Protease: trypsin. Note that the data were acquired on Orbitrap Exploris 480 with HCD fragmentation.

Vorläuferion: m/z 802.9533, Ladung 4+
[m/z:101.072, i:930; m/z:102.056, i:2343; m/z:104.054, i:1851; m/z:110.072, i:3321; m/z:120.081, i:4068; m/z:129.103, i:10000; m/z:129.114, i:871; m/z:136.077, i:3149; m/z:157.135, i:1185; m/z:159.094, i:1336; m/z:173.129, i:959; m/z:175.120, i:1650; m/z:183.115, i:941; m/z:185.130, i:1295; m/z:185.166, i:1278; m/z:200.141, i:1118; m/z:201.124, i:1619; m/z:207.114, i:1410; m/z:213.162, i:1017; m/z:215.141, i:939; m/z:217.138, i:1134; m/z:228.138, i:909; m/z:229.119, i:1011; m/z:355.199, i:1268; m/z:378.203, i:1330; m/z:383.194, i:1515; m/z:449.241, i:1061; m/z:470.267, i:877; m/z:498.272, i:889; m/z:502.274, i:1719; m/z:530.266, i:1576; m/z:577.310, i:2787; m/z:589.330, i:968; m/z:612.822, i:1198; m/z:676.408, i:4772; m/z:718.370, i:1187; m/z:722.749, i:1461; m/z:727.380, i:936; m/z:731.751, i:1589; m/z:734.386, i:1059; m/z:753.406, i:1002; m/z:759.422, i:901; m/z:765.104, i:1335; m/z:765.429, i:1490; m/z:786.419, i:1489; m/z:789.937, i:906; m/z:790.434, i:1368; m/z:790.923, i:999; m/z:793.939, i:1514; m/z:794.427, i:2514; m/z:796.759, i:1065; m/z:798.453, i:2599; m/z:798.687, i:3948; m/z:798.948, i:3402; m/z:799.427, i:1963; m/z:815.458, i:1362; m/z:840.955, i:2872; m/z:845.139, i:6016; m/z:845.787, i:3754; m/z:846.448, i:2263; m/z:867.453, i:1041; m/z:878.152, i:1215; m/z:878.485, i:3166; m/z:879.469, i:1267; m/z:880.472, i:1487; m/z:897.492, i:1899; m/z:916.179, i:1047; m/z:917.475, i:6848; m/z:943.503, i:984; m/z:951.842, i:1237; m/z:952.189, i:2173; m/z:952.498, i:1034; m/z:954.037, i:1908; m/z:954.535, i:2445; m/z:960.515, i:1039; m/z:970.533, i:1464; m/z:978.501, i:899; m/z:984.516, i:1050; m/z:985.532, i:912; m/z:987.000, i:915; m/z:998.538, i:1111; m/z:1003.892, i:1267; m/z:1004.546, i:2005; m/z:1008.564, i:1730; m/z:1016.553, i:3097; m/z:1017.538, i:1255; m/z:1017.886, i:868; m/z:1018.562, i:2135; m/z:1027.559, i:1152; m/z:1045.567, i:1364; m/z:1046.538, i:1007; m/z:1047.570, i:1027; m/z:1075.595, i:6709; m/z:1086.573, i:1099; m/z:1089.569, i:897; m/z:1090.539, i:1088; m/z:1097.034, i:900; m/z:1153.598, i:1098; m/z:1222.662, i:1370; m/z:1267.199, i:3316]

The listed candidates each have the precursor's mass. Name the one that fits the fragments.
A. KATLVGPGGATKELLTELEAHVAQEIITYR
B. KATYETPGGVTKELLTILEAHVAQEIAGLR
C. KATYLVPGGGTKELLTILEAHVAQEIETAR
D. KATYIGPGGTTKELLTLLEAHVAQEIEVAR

Final answer: C, KATYLVPGGGTKELLTILEAHVAQEIETAR. b and y ion matches: 8 for A, 4 for B, 24 for C and 7 for D.

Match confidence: high, 99%
Peak labels:
| m/z | ion |
|---|---|
| 101.072 | Imm-Q |
| 102.056 | Imm-E |
| 110.072 | Imm-H |
| 129.114 | Imm-R |
| 136.077 | Imm-Y |
| 175.120 | y1 |
| 183.115 | b2-NH3 |
| 200.141 | b2 |
| 378.203 | int TYL |
| 449.241 | int ATYL |
| 498.272 | int PGGGTK |
| 577.310 | y10²⁺ |
| 589.330 | y5 |
| 612.822 | y11²⁺ |
| 676.408 | b6 |
| 718.370 | y6 |
| 731.751 | b21³⁺ |
| 790.434 | y14²⁺ |
| 798.453 | p-H2O⁴⁺ |
| 798.687 | p-NH3⁴⁺ |
| 815.458 | b16²⁺ |
| 840.955 | y15²⁺ |
| 845.139 | y24³⁺ |
| 846.448 | y7 |
| 878.152 | y25³⁺ |
| 878.485 | y25³⁺ iso1 |
| 897.492 | y16²⁺ |
| 917.475 | y8 |
| 954.037 | y17²⁺ |
| 954.535 | y17²⁺ iso1 |
| 998.538 | y9-H2O |
| 1003.892 | y28³⁺ |
| 1016.553 | y9 |
| 1018.562 | y18²⁺ |
| 1027.559 | y29³⁺ |
| 1045.567 | b11 |
| 1153.598 | y10 |
| 1267.199 | y24²⁺ |